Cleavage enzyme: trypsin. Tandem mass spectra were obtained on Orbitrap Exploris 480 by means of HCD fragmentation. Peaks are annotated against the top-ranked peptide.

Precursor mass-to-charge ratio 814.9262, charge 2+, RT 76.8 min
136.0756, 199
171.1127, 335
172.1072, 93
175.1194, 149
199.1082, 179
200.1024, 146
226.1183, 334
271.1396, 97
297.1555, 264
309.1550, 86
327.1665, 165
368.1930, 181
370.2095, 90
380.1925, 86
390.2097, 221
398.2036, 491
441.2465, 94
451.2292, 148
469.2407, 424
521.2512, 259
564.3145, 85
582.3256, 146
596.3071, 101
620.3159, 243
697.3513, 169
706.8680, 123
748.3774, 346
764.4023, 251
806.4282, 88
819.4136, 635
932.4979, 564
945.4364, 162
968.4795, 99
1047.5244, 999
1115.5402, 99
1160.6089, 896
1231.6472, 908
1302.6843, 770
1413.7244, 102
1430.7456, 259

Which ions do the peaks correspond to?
{"175.1194": "y(1) +R", "390.2097": "y(4) +GAS", "521.2512": "y(5) +M", "620.3159": "y(6) +V", "748.3774": "y(7) +Q", "819.4136": "y(8) +A", "932.4979": "y(9) +L", "1047.5244": "y(10) +D", "1160.6089": "y(11) +L", "1231.6472": "y(12) +A", "1302.6843": "y(13) +A", "1430.7456": "y(14) +Q", "764.4023": "y(15)++ +P", "199.1082": "b(2) +TP", "327.1665": "b(3) +Q", "398.2036": "b(4) +A", "469.2407": "b(5) +A", "582.3256": "b(6) +L", "697.3513": "b(7) +D", "1413.7244": "y(14)-NH3", "706.8680": "y(14)-H2O++", "309.1550": "b(3)-H2O", "380.1925": "b(4)-H2O", "451.2292": "b(5)-H2O", "564.3145": "b(6)-H2O", "171.1127": "a(2)", "370.2095": "a(4)", "441.2465": "a(5)", "172.1072": "internal-QA-CO", "200.1024": "internal-QA", "226.1183": "internal-PQ", "271.1396": "internal-QAA", "297.1555": "internal-PQA", "368.1930": "internal-PQAA", "596.3071": "internal-PQAALD"}

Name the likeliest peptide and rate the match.
1. TPQAALDLAQVMGASR [99%]

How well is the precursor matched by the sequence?
Computed m/z 814.9249, giving +1.6 ppm error.